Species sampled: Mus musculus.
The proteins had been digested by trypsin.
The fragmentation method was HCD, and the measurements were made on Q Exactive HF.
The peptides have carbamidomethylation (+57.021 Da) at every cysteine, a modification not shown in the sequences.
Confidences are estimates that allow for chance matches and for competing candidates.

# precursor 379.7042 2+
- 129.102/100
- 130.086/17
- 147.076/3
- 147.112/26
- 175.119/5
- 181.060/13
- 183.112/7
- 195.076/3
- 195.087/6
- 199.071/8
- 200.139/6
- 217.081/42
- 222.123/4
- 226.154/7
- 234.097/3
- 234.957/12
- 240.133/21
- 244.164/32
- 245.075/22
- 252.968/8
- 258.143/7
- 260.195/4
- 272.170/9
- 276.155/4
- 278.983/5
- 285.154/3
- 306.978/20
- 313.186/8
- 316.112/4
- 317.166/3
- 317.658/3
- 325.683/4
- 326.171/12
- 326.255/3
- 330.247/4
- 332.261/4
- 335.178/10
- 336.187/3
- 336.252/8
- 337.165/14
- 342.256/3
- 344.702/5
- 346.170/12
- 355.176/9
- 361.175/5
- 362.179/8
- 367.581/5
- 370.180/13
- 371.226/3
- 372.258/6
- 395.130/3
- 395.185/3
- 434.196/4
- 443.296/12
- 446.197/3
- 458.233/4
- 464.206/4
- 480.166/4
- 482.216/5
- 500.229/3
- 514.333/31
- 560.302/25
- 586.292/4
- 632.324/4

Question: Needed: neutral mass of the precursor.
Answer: 757.394 Da, from (m/z − 1.00728) × 2.

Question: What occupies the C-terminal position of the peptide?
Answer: Lysine, symbol K.

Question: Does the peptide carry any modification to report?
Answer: No, none to report.

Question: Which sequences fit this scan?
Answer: DEAAKPK
Probability: 98%

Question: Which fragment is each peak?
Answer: y1-H2O (129.102) | a2 (217.081) | y2 (244.164) | y5 (514.333) | y1 (147.112) | b2 (245.075) | y1-NH3 (130.086) | y4 (443.296) | y6-H2O(2+) (313.186) | y2-H2O (226.154) | y3 (372.258) | b3 (316.112)

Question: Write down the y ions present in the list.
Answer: y1, y2, y3, y4 and y5.

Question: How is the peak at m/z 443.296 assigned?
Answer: m/z 443.296 corresponds to y4, i.e. the last 4 residues (AKPK), charge 1+.